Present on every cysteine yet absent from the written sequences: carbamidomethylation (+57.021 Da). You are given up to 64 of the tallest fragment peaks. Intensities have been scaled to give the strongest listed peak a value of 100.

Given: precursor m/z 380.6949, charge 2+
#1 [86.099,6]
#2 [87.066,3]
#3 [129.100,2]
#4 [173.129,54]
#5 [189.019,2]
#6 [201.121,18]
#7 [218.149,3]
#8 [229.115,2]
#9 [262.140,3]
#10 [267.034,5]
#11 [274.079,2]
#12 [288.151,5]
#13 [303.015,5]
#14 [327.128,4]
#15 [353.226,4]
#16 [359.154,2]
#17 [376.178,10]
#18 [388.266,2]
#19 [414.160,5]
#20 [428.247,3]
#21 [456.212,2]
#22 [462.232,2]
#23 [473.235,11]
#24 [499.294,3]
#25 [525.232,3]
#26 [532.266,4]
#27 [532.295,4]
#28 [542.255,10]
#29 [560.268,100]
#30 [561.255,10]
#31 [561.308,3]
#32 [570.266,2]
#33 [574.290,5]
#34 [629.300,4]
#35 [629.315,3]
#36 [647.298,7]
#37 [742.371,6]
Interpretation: SISPNDK
Certainty: 0.90
Not ruled out: none in contention
PTMs: none | Formula: C31H53N9O13 | Theoretical neutral mass: 759.3763 Da | Stretches of unproven order: S1-I2, D6-K7
Fragment ions:
262.140  y(2)
376.178  y(3)
473.235  y(4)
560.268  y(5)
201.121  b(2)
288.151  b(3)
129.100  y(1)-H2O
359.154  y(3)-NH3
456.212  y(4)-NH3
542.255  y(5)-H2O
173.129  a(2)
327.128  PND internal
414.160  SPND internal
86.099  L/I immonium

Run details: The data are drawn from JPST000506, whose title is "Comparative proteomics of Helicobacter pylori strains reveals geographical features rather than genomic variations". Sample details: organism: Helicobacter pylori. The peptides come from proteins digested with trypsin.